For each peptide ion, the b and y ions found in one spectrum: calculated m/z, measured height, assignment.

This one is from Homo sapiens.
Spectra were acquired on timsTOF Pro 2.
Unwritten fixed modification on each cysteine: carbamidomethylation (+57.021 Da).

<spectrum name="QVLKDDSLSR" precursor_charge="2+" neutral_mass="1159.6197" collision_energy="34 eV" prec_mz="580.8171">
<Mz>228.13 692.32 820.42 933.50 462.27 577.29</Mz>
<relInt>999 929 889 769 440 230</relInt>
<assignment>"b2" "y6" "y7" "y8" "y4" "y5"</assignment>
</spectrum>

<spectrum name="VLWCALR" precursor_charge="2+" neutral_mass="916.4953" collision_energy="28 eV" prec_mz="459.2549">
<Mz>519.27 288.20 705.35 359.24 818.43</Mz>
<relInt>999 652 580 419 365</relInt>
<assignment>"y4" "y2" "y5" "y3" "y6"</assignment>
</spectrum>

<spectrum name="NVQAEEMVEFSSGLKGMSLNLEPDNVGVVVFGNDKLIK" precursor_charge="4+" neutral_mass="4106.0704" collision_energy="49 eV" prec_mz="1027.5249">
<Mz>934.54 978.54 1135.62 1438.68 517.31 901.41 214.12 413.21 1177.52 644.88 1092.11 857.48 1133.05 1293.70 1035.57 1229.65 566.84 501.38 1132.67 787.47 1033.60 1288.76 1351.58 1030.45 1521.69 616.37 922.00 671.30 342.18 802.34 1231.74 730.45 808.95 1465.79 751.44 1197.57 373.28 1422.27 1408.60 616.40 1387.83 542.26 365.73</Mz>
<relInt>999 970 751 671 656 642 598 591 591 583 583 576 569 569 554 554 539 532 525 510 510 467 445 423 423 416 408 401 394 387 387 365 365 357 343 335 314 314 262 219 190 168 66</relInt>
<assignment>"y8" "y18²⁺" "y21²⁺" "b27²⁺" "y9²⁺" "b8" "b2" "b4" "b10" "y12²⁺" "y20²⁺" "y16²⁺" "b21²⁺" "y24²⁺" "y19²⁺" "y23²⁺" "y10²⁺" "y4" "y10" "y7" "y9" "y12" "b12" "b9" "b14" "y11²⁺" "y17²⁺" "b6" "b3" "b7" "y11" "y6" "y15²⁺" "y28²⁺" "y14²⁺" "b22²⁺" "y3" "y27²⁺" "b13" "y5" "y13" "b5" "y6²⁺"</assignment>
</spectrum>

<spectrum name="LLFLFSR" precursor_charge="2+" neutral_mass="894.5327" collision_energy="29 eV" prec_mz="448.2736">
<Mz>669.37 782.46 522.30 374.24 409.22 262.15</Mz>
<relInt>999 619 514 502 469 430</relInt>
<assignment>"y5" "y6" "y4" "b3" "y3" "y2"</assignment>
</spectrum>

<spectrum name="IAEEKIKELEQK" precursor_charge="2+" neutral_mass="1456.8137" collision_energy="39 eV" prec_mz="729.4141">
<Mz>774.44 314.17 684.39 887.52 443.21 941.53 1183.66 404.21 1273.70 646.34 1015.61 1144.66 517.30</Mz>
<relInt>999 774 684 666 621 603 450 441 423 387 369 351 297</relInt>
<assignment>"y6" "b3" "b6" "y7" "b4" "b8" "b10" "y3" "y10" "y5" "y8" "y9" "y4"</assignment>
</spectrum>

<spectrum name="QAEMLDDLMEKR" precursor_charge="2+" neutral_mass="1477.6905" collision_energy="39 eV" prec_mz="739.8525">
<Mz>906.43 329.15 791.41 303.21 676.38 688.30 460.19 1350.64 803.32 1279.60 1150.56 1019.52 563.30 916.41</Mz>
<relInt>999 913 693 650 558 533 441 435 405 374 337 325 270 215</relInt>
<assignment>"y7" "b3" "y6" "y2" "y5" "b6" "b4" "y11" "b7" "y10" "y9" "y8" "y4" "b8"</assignment>
</spectrum>